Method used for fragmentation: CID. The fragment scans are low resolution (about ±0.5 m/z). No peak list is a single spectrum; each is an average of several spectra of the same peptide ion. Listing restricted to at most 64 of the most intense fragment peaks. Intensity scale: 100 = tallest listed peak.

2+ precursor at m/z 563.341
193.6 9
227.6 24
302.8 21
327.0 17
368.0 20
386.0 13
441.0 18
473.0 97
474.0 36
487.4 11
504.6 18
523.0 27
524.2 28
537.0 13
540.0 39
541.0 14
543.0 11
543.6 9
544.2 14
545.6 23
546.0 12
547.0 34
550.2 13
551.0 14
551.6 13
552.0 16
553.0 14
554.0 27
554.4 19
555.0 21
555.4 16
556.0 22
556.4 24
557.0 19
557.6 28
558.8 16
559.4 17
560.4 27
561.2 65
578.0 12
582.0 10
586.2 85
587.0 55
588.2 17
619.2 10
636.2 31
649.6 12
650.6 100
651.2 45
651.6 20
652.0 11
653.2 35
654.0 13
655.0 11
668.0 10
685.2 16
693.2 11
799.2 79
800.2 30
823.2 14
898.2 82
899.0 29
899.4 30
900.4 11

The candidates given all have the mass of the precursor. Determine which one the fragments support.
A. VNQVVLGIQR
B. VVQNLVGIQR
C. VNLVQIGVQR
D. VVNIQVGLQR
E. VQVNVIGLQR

E, that is, VQVNVIGLQR. Matched fragment ions of the b and y series: 8 for A, 9 for B, 5 for C, 5 for D and 11 for E.

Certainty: very high
Assigned peaks:
473.0	y(4)
586.2	y(5)
898.2	y(8)
799.2	y(7)
540.0	b(5)
474.0	y(4) isotope
653.2	b(6)
800.2	y(7) isotope
554.0	precursor-H2O++
523.0	b(5)-NH3
302.8	y(2)
441.0	b(4)
327.0	b(3)
685.2	y(6)
541.0	b(5) isotope
823.2	b(8)
693.2	b(7)-NH3